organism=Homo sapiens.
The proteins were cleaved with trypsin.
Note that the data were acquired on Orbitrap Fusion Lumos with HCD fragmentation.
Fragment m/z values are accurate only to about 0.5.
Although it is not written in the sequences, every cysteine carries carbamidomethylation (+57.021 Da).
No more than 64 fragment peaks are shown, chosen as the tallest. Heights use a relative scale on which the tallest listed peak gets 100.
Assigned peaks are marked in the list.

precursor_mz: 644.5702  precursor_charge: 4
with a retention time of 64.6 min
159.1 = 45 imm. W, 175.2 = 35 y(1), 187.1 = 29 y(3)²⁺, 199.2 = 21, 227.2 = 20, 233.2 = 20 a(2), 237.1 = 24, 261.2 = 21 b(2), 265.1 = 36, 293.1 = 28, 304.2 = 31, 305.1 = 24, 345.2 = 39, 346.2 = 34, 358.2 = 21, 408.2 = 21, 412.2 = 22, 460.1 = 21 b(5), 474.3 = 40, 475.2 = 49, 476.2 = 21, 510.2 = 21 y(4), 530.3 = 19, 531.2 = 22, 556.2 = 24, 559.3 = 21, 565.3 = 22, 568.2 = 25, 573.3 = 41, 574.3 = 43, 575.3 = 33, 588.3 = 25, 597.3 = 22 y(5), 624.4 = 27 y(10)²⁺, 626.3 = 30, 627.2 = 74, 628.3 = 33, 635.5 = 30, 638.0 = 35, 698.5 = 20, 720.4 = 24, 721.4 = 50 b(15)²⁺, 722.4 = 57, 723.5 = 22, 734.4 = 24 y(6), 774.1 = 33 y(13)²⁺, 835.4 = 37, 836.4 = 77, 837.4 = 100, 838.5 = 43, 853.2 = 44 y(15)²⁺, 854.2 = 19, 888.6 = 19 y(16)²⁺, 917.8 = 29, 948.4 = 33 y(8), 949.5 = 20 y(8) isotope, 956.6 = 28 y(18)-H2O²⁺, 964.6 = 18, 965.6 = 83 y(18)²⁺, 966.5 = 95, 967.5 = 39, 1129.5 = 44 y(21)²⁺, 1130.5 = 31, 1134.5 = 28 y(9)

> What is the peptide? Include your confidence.
MEGAAWPGAGTGELLWDVHSHVVR
Reliability: 99%

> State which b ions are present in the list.
b2, b5 and b15.

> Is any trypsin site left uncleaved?
Zero.

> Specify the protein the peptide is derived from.
Obscurin (OBSCN, Q5VST9), residues 6314 to 6337.

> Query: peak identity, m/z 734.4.
m/z: 734.4 | Ion: y(6) | Description: the last 6 residues (HSHVVR), charge 1+